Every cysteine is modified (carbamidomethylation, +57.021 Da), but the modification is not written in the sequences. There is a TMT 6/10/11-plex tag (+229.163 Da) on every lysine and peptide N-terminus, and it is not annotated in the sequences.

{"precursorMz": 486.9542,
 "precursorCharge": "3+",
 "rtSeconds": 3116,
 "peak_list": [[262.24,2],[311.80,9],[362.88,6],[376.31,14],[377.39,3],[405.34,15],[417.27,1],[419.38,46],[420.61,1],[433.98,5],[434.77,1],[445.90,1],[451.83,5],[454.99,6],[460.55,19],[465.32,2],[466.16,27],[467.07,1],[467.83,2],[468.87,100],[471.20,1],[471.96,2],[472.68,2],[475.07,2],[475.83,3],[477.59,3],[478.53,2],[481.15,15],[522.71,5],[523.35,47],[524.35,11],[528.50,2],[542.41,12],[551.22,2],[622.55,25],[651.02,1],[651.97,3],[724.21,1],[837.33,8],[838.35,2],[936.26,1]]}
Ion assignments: y3^2 311.80 | b5^2 362.88 | y1 376.31 | y1 iso1 377.39 | b6^2 419.38 | b7^2 468.87 | precursor-H2O^3 481.15 | y2 523.35 | y2 iso1 524.35 | b8^2 542.41 | y3 622.55 | b6 837.33 | b6 iso1 838.35
Best match: HGENGLVFK (confidence 0.99)
Mods: only the fixed ones | Explained intensity: 72% | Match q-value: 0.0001 | Observed mass: 1457.841 Da | Order not fixed by the main ion series: H1-G5

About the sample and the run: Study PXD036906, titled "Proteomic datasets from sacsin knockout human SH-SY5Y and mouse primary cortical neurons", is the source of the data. Source species: Mus musculus. The sample was digested using trypsin. Fragmentation technique: CID. Fragment tolerance: 0.5 m/z.